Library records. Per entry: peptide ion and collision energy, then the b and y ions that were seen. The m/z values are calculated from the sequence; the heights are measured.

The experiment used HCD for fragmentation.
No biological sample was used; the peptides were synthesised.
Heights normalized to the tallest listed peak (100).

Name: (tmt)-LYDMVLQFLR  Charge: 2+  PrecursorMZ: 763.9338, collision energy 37
175.119: 91 [y1]
288.203: 10 [y2]
343.254: 67 [b1]
435.271: 8 [y3]
506.318: 21 [b2]
563.330: 12 [y4]
621.345: 99 [b3]
676.414: 19 [y5]
752.385: 65 [b4]
775.482: 14 [y6]
851.453: 100 [b5]
906.523: 96 [y7]
964.538: 45 [b6]
1021.550: 29 [y8]
1092.596: 44 [b7]
1184.613: 58 [y9]
1239.665: 14 [b8]

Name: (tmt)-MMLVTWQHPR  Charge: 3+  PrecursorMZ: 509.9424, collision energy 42
175.119: 25 [y1]
205.119: 2 [y3++]
272.172: 45 [y2]
361.211: 53 [b1]
409.231: 21 [y3]
492.251: 100 [b2]
537.289: 25 [y4]
605.335: 69 [b3]
704.404: 21 [b4]
723.369: 17 [y5]
805.451: 7 [b5]
824.416: 16 [y6]
923.485: 2 [y7]

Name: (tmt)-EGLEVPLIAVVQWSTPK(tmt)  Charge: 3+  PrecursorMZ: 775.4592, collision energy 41
237.168: 2 [y2++]
359.213: 2 [b1]
376.276: 21 [y1]
416.234: 2 [b2]
473.328: 84 [y2]
529.318: 7 [b3]
574.376: 14 [y3]
658.361: 52 [b4]
661.408: 28 [y4]
757.429: 100 [b5]
847.488: 16 [y5]
854.482: 6 [b6]
967.566: 68 [b7]
975.546: 5 [y6]
1074.615: 2 [y7]
1080.650: 9 [b8]
1151.687: 12 [b9]
1250.756: 3 [b10]

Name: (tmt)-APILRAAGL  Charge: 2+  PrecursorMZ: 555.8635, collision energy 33
132.102: 5 [y1]
189.123: 15 [y2]
260.160: 4 [y3]
301.207: 100 [b1]
331.198: 2 [y4]
390.768: 30 [b5++]
398.260: 1 [b2]
405.763: 3 [y8++]
426.287: 7 [b6++]
461.805: 9 [b7++]
487.299: 3 [y5]
490.316: 9 [b8++]
511.344: 22 [b3]
600.383: 4 [y6]
624.428: 10 [b4]
713.467: 1 [y7]
810.520: 73 [y8]

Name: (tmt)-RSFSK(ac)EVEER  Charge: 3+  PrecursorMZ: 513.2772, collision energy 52
175.119: 100 [y1]
193.639: 13 [b1++]
237.155: 4 [b2++]
304.162: 27 [y2]
310.690: 1 [b3++]
354.206: 3 [b4++]
386.271: 5 [b1]
433.204: 12 [y3]
439.258: 11 [b5++]
503.780: 7 [b6++]
532.273: 14 [y4]
620.372: 2 [b3]
661.315: 8 [y5]
707.404: 18 [b4]
831.421: 2 [y6]
877.509: 2 [b5]
918.453: 2 [y7]
1006.552: 1 [b6]

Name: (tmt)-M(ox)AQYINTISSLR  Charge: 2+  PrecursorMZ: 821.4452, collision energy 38
175.119: 100 [y1]
288.203: 13 [y2]
375.235: 16 [y3]
377.206: 28 [b1]
448.243: 10 [b2]
462.267: 24 [y4]
575.351: 20 [y5]
576.301: 16 [b3]
739.365: 20 [b4]
790.442: 48 [y7]
852.449: 13 [b5]
903.526: 36 [y8]
966.492: 5 [b6]
1066.589: 31 [y9]
1194.648: 28 [y10]
1265.685: 53 [y11]

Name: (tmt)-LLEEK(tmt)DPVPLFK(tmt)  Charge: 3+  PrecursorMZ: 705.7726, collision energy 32
343.254: 3 [b1]
367.244: 3 [y4++]
376.276: 3 [y1]
456.338: 2 [b2]
523.344: 5 [y2]
536.344: 3 [b5++]
585.381: 2 [b3]
593.858: 100 [b6++]
636.428: 1 [y3]
642.384: 5 [b7++]
691.918: 39 [b8++]
701.447: 3 [y8++]
714.424: 2 [b4]
733.481: 38 [y4]
765.968: 2 [y9++]
796.987: 2 [b10++]
830.490: 2 [y10++]
832.549: 1 [y5]
870.521: 1 [b11++]
887.032: 5 [y11++]
929.602: 33 [y6]
1186.708: 2 [b6]
1382.830: 2 [b8]